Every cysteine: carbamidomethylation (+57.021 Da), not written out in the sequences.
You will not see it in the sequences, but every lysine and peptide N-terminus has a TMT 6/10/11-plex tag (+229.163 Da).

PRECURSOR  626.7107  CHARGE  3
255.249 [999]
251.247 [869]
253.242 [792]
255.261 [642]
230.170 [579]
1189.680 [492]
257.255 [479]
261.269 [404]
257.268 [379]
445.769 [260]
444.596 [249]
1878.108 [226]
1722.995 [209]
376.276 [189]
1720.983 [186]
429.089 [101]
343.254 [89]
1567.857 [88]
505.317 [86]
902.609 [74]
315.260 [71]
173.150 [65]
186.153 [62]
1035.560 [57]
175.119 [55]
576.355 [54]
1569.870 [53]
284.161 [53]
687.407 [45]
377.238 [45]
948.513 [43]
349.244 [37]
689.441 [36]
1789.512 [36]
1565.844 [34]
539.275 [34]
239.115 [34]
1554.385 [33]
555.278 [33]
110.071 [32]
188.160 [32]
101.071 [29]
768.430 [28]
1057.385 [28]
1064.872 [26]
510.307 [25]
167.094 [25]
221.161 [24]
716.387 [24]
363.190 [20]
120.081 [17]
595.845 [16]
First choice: LKTEGSDLAEK (good)
Precursor mass error: +1.3 ppm | Bond coverage: 7 of 10 | Order not shown by the fragments: K2-T3, G5-D7
Annotated peaks:
230.170 cleaved tag
315.260 a1
343.254 b1
376.276 y1
505.317 y2
539.275 y8^2
576.355 y3
687.407 b9^2
689.441 y4
768.430 y10^2
948.513 y7
1189.680 b7
1878.108 prec

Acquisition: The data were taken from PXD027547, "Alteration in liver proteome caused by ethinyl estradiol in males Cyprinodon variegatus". Derived from Cyprinodon variegatus. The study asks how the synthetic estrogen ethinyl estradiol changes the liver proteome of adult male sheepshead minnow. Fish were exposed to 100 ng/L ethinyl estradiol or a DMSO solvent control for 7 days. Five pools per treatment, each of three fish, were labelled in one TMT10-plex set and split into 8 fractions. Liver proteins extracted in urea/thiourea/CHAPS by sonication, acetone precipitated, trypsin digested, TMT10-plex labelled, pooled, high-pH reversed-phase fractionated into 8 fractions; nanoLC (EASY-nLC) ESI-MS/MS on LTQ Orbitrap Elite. Conditions of this sample: run type: fraction series; material: liver; sex: male; TMT mix: 5 ethinyl estradiol 100 ng/L pools and 5 solvent control (DMSO) pools; time: 7 days exposure. Enzyme: trypsin. MS used: LTQ Orbitrap Elite.